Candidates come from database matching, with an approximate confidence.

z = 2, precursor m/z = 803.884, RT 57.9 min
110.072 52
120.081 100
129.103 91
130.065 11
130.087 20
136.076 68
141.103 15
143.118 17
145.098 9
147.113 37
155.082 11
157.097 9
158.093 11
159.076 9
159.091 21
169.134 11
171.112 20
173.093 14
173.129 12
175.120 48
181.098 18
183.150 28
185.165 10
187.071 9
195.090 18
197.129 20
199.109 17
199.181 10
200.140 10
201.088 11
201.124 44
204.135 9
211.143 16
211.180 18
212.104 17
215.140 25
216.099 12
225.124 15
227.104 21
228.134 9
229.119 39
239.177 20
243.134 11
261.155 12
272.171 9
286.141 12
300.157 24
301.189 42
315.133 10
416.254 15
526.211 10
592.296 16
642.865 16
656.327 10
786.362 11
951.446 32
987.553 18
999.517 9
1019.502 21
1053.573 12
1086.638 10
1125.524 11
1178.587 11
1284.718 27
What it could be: {"DLAENLFPDTETNK": "high"}
PTMs: none
Elemental formula: C69H107N17O27
Calculated mass: 1605.7522 Da
Measured neutral mass: 1605.753 Da
Stretches of unproven order: D1-L2, E4-L6, F7-D9, T10-T12
Marked peaks: F immonium = 120.081, y1-18 = 129.103, y1-17 = 130.087, y1 = 147.113, a2 = 201.124, b2 = 229.119, y2 = 261.155, b3 = 300.157, int AEN = 315.133, b5-17 = 526.211, y5 = 592.296, b6 = 656.327, b7-17 = 786.362, y8 = 951.446

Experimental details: Proteolysis was carried out with trypsin. Ions fragmented via HCD.